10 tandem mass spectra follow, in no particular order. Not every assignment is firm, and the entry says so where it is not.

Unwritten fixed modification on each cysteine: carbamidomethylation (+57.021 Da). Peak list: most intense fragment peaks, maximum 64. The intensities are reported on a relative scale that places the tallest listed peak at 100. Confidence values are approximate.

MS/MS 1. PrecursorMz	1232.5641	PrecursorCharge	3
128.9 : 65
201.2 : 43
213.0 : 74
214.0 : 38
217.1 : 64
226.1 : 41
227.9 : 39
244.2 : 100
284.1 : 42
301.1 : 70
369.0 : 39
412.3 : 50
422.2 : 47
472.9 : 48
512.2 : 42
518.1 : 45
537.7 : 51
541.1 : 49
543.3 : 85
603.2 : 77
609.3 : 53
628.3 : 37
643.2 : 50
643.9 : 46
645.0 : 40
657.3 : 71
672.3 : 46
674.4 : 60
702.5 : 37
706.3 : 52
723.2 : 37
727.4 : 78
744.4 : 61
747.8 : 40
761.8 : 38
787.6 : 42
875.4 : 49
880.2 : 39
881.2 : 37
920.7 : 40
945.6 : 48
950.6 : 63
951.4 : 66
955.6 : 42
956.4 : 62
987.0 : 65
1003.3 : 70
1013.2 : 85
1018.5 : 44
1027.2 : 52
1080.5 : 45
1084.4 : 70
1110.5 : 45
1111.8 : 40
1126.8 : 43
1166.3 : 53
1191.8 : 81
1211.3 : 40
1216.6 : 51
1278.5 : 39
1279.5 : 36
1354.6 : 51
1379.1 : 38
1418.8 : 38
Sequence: VNSEISKDDLDSVILDSEGTSPDAQEDMTGNSTPK picked at isotope +1, moderate, 80% / VNSEISKDDLDSVILDSEGTSPDAQEDMTGN[+0.9840]STPK, very weak, 5%
A deamidated peptide is hard to tell from a heavier isotope of the unmodified one.
Precursor neutral mass: 3694.670 Da (M+1 peak)
Peak identities, assuming the first: 244.2 -> y2, 301.1 -> b3, 543.3 -> b5, 603.2 -> y6, 950.6 -> y9, 1216.6 -> b11, 1278.5 -> y12, 1279.5 -> y12 iso1, 1354.6 -> y26++

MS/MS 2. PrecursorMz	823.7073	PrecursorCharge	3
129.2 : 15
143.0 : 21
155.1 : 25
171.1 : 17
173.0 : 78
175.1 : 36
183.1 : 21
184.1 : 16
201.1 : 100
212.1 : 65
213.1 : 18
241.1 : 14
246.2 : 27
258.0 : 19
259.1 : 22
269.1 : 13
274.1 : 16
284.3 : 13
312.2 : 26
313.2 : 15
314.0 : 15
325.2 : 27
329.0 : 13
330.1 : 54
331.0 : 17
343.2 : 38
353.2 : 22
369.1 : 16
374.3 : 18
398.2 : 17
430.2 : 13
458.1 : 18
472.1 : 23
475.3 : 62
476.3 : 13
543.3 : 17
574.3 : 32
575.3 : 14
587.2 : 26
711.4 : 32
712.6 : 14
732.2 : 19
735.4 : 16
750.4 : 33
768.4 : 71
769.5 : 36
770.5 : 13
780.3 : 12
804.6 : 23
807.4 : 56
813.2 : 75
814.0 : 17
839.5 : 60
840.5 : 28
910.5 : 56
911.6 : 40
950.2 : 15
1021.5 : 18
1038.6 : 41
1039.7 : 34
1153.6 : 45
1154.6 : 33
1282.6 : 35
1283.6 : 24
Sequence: AEEAGIGDTPNMEDQAAGHVTQAR picked at isotope +1, moderate, 70% / AEEAGIGDTPN[+0.9840]MEDQAAGHVTQAR, very weak, 10%
A deamidated peptide is hard to tell from a heavier isotope of the unmodified one.
Precursor neutral mass: 2468.100 Da (M+1 peak)
Peak identities, assuming the first: 173.0 -> a2, 175.1 -> y1, 183.1 -> b2-H2O, 201.1 -> b2, 246.2 -> y2, 312.2 -> b3-H2O, 330.1 -> b3, 374.3 -> y3, 430.2 -> a5, 458.1 -> b5, 472.1 -> y13+++, 475.3 -> y4, 476.3 -> y4 iso1, 543.3 -> a6, 574.3 -> y5, 575.3 -> y5 iso1, 711.4 -> y6, 712.6 -> y6 iso1, 750.4 -> y7-H2O, 768.4 -> y7, 769.5 -> y7 iso1, 780.3 -> b15++, 813.2 -> y15++, 839.5 -> y8, 840.5 -> y8 iso1, 910.5 -> y9, 911.6 -> y9 iso1, 1021.5 -> y10-NH3, 1038.6 -> y10, 1039.7 -> y10 iso1, 1153.6 -> y11, 1154.6 -> y11 iso1, 1282.6 -> y12, 1283.6 -> y12 iso1

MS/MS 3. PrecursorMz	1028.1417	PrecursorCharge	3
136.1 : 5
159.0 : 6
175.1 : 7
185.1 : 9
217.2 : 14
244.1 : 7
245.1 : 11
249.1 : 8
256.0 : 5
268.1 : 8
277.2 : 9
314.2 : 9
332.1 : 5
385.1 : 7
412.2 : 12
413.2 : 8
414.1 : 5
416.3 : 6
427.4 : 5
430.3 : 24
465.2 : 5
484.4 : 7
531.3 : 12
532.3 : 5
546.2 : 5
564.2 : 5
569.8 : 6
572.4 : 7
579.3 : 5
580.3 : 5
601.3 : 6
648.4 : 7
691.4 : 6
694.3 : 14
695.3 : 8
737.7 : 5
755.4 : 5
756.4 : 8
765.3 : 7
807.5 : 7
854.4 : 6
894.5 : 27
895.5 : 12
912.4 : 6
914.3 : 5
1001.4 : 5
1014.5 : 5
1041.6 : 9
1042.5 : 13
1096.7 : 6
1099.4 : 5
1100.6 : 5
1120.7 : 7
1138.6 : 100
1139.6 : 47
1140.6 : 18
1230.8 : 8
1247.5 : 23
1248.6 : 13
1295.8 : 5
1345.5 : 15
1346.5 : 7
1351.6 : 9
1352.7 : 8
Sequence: SRS[+79.9663]VSSVAGMGMDPSTTGGVPFSLYTPASR, weak, 45% / SRSVSS[+79.9663]VAGMGMDPSTTGGVPFSLYTPASR, very weak, 20% / SRSVS[+79.9663]SVAGMGMDPSTTGGVPFSLYTPASR, very weak, 20% / S[+79.9663]RSVSSVAGMGMDPSTTGGVPFSLYTPASR, very weak, 10%
The doubt is over which residue is modified.
Precursor neutral mass: 3081.403 Da
Peak identities, assuming the first: 136.1 -> Y immonium, 175.1 -> y1, 245.1 -> y2-NH3, 412.2 -> b4-H3PO4 or y4-H2O, 430.3 -> y4, 531.3 -> y5, 532.3 -> y5 iso1, 579.3 -> b5-H2O, 580.3 -> b5-NH3, 694.3 -> y6, 695.3 -> y6 iso1, 755.4 -> a7, 756.4 -> b8-H3PO4, 807.5 -> y7, 854.4 -> b8, 894.5 -> y8, 895.5 -> y8 iso1, 1014.5 -> a10, 1041.6 -> y9, 1042.5 -> b10, 1099.4 -> b11, 1120.7 -> y10-H2O, 1138.6 -> y10, 1139.6 -> y10 iso1, 1247.5 -> b13-H3PO4, 1248.6 -> b13-H3PO4 iso1, 1345.5 -> b13, 1346.5 -> b13 iso1, 1351.6 -> y13, 1352.7 -> y13 iso1

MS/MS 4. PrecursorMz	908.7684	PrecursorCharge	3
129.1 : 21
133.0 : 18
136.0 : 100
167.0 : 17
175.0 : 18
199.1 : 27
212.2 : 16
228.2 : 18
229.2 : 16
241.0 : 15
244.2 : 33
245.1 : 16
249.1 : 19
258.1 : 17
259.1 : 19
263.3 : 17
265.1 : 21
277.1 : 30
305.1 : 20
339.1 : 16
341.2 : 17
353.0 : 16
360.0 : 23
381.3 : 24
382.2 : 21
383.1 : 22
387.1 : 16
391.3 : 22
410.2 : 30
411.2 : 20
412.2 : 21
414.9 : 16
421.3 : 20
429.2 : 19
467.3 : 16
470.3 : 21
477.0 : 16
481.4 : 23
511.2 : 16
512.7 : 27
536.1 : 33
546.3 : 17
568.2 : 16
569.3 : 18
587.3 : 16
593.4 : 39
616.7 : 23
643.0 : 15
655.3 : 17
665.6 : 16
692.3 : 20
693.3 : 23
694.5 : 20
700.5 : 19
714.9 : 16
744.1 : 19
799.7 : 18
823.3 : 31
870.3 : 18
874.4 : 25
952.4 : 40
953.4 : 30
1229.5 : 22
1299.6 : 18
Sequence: IAGDLDAGAQEEEPVYIEMVGDVFR picked at isotope +1, strong, 90%
Chemical formula: C119H183N29O42S | Intensity explained: 31% | Backbone bonds with an ion: 9 of 24 | Precursor neutral mass: 2723.283 Da (M+1 peak)
Peak identities: 136.0 -> Y immonium, 167.0 -> b2-H2O, 175.0 -> y1, 305.1 -> y2-NH3, 339.1 -> b4-H2O, 412.2 -> y7++, 421.3 -> y3, 470.3 -> b5, 536.1 -> y4, 593.4 -> y5, 692.3 -> y6, 823.3 -> y7, 952.4 -> y8, 953.4 -> y8 iso1, 1299.6 -> b13

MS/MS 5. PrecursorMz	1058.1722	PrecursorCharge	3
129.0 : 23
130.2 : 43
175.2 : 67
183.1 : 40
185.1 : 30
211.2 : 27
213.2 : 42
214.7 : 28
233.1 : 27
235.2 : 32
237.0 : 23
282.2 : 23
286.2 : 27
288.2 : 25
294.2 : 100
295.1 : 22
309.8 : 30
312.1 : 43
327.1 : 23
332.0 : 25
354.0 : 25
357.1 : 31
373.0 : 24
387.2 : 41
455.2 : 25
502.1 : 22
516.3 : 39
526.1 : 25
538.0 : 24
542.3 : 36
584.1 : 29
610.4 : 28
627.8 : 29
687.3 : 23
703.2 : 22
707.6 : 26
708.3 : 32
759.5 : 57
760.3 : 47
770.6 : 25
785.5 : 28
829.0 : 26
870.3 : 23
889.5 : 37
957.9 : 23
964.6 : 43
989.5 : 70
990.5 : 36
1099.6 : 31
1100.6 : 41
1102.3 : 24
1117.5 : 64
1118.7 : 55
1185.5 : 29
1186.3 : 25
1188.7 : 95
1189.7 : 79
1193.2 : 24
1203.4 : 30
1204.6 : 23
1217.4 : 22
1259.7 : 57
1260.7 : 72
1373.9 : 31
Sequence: GLDPNYHDSDSGETPLTLAAQTEGSVEVIR picked at isotope +1, moderate, 70%
Precursor neutral mass: 3171.495 Da (M+1 peak)
Peak identities: 175.2 -> y1, 286.2 -> b3, 288.2 -> y2, 387.2 -> y3, 516.3 -> y4, 759.5 -> y7, 957.9 -> y18++, 989.5 -> y9, 990.5 -> y9 iso1, 1100.6 -> y10-NH3, 1117.5 -> y10, 1118.7 -> y10 iso1, 1188.7 -> y11, 1189.7 -> y11 iso1, 1259.7 -> y12

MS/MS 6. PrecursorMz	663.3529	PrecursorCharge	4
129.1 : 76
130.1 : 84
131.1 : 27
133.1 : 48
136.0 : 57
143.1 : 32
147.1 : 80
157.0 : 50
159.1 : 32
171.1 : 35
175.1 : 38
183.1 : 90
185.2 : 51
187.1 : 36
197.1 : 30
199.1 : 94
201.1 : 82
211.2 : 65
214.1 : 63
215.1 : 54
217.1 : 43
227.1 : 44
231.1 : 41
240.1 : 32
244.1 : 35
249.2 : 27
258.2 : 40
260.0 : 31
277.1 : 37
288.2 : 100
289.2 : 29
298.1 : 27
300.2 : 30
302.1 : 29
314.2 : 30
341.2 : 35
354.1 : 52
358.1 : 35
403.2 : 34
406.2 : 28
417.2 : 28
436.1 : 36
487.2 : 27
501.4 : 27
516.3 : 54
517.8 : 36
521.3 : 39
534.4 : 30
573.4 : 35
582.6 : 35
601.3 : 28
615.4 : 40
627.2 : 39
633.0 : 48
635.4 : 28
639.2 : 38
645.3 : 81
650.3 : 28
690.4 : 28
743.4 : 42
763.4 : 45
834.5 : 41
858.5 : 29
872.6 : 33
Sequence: VN[+0.9840]VTHKEEIILTPIEVAIEDMQK, moderate, 70% / VNVTHKEEIILTPIEVAIEDMQK picked at isotope +1, very weak, 5%
A deamidated peptide is hard to tell from a heavier isotope of the unmodified one.
Precursor neutral mass: 2649.382 Da
Peak identities, assuming the first: 147.1 -> y1, 187.1 -> a2, 314.2 -> b3, 406.2 -> y3, 521.3 -> y4, 650.3 -> y5, 690.4 -> b12++, 763.4 -> y6, 834.5 -> y7

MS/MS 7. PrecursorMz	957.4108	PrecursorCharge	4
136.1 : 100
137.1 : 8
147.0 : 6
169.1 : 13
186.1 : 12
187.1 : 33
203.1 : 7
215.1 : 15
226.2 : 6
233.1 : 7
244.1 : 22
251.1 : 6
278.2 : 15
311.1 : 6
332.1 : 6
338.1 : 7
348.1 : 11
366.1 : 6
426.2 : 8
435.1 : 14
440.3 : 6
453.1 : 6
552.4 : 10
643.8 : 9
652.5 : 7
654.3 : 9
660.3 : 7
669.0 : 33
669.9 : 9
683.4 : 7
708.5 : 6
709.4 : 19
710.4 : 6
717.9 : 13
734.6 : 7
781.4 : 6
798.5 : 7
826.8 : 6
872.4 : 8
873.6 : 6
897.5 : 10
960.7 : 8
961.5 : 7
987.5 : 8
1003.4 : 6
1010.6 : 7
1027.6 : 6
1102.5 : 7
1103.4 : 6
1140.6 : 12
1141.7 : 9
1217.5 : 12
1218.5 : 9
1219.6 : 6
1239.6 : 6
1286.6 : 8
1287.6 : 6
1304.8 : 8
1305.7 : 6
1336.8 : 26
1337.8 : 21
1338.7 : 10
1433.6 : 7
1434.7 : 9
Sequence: TLLDHEYDDDSEYNVDSYSMPVNEVDKELS[+79.9663]PK, strong, 90%
Chemical formula: C161H241N38O66PS | Precursor mass error: +0.3 ppm | Intensity explained: 60% | Backbone bonds with an ion: 12 of 31 | Precursor neutral mass: 3825.614 Da
Peak identities: 136.1 -> Y immonium, 147.0 -> y1, 187.1 -> a2, 215.1 -> b2, 226.2 -> y2-H2O, 244.1 -> y2, 278.2 -> y5-H3PO4++, 426.2 -> y4-H3PO4, 643.8 -> b11-H2O++, 669.0 -> y12-H3PO4++, 683.4 -> y6-H3PO4, 709.4 -> b6, 710.4 -> b6 iso1, 734.6 -> y13-H3PO4++, 781.4 -> y6, 826.8 -> y14++, 872.4 -> b7, 897.5 -> y8-H3PO4, 960.7 -> y17-H3PO4++, 987.5 -> b8, 1102.5 -> b9, 1140.6 -> y10-H3PO4, 1141.7 -> y10-H3PO4 iso1, 1217.5 -> b10, 1218.5 -> b10 iso1, 1239.6 -> y11-H3PO4, 1336.8 -> y12-H3PO4, 1433.6 -> b12, 1434.7 -> y12

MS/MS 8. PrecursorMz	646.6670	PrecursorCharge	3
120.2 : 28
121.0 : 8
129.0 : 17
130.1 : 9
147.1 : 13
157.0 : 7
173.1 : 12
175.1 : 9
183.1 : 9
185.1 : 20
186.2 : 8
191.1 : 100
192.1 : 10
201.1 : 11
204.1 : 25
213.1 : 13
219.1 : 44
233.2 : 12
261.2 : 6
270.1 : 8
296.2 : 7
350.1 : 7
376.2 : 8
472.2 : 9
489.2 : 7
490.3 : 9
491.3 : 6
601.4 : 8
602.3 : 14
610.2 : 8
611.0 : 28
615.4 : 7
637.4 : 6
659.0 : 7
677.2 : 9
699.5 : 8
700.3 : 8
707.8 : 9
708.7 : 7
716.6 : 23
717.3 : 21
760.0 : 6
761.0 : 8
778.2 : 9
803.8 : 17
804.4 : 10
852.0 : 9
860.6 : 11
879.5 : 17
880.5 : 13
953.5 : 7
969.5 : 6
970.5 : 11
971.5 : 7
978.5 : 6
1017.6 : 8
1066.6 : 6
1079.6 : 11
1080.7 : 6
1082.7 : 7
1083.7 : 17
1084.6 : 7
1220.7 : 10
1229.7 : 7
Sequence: AFLSSPDHLNRPINGN[+0.9840]GK, strong, 90%
Chemical formula: C84H132N26O27 | Precursor mass error: +1.9 ppm | Intensity explained: 52% | Backbone bonds with an ion: 12 of 17 | Precursor neutral mass: 1936.979 Da
Peak identities: 120.2 -> F immonium, 147.1 -> y1, 191.1 -> a2, 201.1 -> b2-H2O, 204.1 -> y2, 219.1 -> b2, 376.2 -> y4, 472.2 -> y5-H2O, 490.3 -> y5, 611.0 -> y11++ or b11-H2O++, 700.3 -> y7, 707.8 -> y13-H2O++, 717.3 -> y13++, 803.8 -> y15++, 860.6 -> y16++, 953.5 -> y9-NH3, 970.5 -> y9, 971.5 -> y9 iso1, 1066.6 -> y10-NH3, 1082.7 -> b10, 1083.7 -> y10, 1084.6 -> y10 iso1, 1220.7 -> y11

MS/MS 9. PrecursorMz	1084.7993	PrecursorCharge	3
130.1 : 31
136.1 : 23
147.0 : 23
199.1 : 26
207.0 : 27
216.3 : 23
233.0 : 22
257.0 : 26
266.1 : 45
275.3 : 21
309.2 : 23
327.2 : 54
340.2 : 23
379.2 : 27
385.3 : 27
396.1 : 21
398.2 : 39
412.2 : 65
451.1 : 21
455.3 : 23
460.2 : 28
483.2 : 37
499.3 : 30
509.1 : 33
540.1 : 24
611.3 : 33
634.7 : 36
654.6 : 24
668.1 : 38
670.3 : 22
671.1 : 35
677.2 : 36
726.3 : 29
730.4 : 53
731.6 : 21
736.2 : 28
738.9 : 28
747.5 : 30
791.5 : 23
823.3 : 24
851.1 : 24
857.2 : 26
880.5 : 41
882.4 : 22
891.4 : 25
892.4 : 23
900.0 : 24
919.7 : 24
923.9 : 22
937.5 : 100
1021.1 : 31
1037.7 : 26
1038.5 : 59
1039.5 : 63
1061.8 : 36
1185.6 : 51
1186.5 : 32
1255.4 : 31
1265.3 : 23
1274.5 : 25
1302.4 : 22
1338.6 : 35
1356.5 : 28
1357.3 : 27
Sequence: TNSDS[+79.9663]ALHQSTMTPTQAESFTGGPQDAHQK, very weak, 35% / TNS[+79.9663]DSALHQSTMTPTQAESFTGGPQDAHQK, very weak, 30% / TNSDSALHQSTMT[+79.9663]PTQAESFTGGPQDAHQK, very weak, 10% / TNSDSALHQS[+79.9663]TMTPTQAESFTGGPQDAHQK, very weak, 10%
The doubt is over which residue is modified.
Precursor neutral mass: 3251.376 Da
Peak identities, assuming the first: 147.0 -> y1, 199.1 -> b2-NH3, 216.3 -> b2, 275.3 -> y2, 385.3 -> b7++, 412.2 -> y3, 483.2 -> y4, 677.2 -> b12++, 726.3 -> y6, 823.3 -> y7, 880.5 -> y8, 900.0 -> y17++, 937.5 -> y9, 1038.5 -> y10, 1185.6 -> y11, 1186.5 -> y11 iso1, 1356.5 -> b13-H3PO4

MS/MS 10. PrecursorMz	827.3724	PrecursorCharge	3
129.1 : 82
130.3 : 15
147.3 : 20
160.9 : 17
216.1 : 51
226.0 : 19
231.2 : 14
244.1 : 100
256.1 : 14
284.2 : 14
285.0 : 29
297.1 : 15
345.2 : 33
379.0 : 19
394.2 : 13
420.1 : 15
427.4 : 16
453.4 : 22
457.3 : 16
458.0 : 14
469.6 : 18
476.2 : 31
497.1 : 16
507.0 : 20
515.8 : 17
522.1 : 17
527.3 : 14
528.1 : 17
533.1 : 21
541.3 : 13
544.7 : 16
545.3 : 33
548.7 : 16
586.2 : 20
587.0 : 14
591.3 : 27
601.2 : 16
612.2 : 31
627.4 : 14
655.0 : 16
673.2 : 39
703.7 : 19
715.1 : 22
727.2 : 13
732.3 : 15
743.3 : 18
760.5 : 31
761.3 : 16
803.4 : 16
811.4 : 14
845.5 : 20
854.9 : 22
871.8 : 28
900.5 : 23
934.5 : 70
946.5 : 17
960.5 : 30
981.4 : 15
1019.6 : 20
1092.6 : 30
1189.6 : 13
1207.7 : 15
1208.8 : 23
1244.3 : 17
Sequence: SKSPADSGN[+0.9840]DQDANGTSSSQLSTPK, weak, 55% / SKSPADSGNDQDAN[+0.9840]GTSSSQLSTPK, very weak, 35%
The doubt is over which residue is modified.
Precursor neutral mass: 2479.095 Da
Peak identities, assuming the first: 129.1 -> y1-H2O, 147.3 -> y1, 216.1 -> b2, 244.1 -> y2, 345.2 -> y3, 527.3 -> y5-H2O, 544.7 -> b11++, 545.3 -> y5, 586.2 -> b6, 673.2 -> b7 or y6, 743.3 -> y7-NH3, 760.5 -> y7, 761.3 -> y7 iso1, 845.5 -> b9, 934.5 -> y9, 960.5 -> b10, 1092.6 -> y11

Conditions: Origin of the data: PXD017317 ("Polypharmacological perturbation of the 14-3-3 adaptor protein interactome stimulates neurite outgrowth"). Origin (species): Rattus norvegicus. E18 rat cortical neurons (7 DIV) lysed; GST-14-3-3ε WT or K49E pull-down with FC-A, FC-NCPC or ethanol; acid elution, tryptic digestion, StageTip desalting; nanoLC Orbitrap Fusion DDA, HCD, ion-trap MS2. Digestion protease: trypsin. MS/MS acquired on Orbitrap Fusion. The fragment scans are low resolution (about ±0.5 m/z).